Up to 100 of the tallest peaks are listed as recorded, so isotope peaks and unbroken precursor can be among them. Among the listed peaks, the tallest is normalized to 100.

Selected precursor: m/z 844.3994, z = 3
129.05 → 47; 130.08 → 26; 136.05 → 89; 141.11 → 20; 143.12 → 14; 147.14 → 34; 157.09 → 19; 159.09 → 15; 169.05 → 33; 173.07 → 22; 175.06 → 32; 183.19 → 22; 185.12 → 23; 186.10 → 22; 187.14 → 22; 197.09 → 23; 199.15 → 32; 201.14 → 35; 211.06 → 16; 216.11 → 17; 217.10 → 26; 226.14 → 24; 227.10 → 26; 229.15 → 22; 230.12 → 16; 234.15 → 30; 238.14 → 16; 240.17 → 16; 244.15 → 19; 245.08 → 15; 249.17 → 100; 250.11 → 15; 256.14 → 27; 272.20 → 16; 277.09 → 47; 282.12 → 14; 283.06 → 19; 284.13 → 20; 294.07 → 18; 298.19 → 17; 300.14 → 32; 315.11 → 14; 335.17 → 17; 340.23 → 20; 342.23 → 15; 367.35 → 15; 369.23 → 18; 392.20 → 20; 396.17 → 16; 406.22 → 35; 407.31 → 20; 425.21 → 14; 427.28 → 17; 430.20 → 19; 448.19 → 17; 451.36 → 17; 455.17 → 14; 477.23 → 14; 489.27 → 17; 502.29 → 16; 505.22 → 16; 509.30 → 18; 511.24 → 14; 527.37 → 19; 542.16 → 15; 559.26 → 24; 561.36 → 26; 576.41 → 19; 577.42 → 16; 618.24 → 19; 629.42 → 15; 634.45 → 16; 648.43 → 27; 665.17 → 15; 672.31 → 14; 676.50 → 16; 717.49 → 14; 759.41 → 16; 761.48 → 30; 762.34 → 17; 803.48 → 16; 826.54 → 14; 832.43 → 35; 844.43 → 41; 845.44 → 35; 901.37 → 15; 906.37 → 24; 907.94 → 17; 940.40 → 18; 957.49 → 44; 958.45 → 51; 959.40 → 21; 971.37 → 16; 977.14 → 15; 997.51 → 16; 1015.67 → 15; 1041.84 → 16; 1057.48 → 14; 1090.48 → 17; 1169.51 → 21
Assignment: LYEVAIDGKEEDLGS[Phospho]PTGELTSK 99%
Mods: phosphorylation on S15
Elemental formula: C106H172N25O44P
Theoretical neutral mass: 2530.1728 Da
Share of listed intensity explained: 28%
Bond coverage: 9 of 22
Protein match: Nonsense-mediated mRNA decay factor SMG8 (Smg8, Q8VE18)
Residues: 455-477
Taxon: Mus musculus
Order not fixed by the main ion series: L1-Y2, A5-D12, L13-S15, P16-E19
Annotated peaks: y1-H2O = 129.05 | immonium Y = 136.05 | y1 = 147.14 | y2-H2O = 216.11 | y2-NH3 = 217.10 | y2 = 234.15 | a2 = 249.17 | b2 = 277.09 | y3 = 335.17 | b3 = 406.22 | y4 = 448.19 | a4 = 477.23 | b4 = 505.22 | y8 = 832.43 | y9-H3PO4 = 901.37 | y10-H3PO4 = 958.45 | y10-H3PO4 isotope = 959.40 | y11 = 1169.51

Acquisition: In terms of species, the sample is from Mus musculus. Data acquired on Orbitrap Fusion Lumos. The fragment scans are low resolution (about ±0.5 m/z).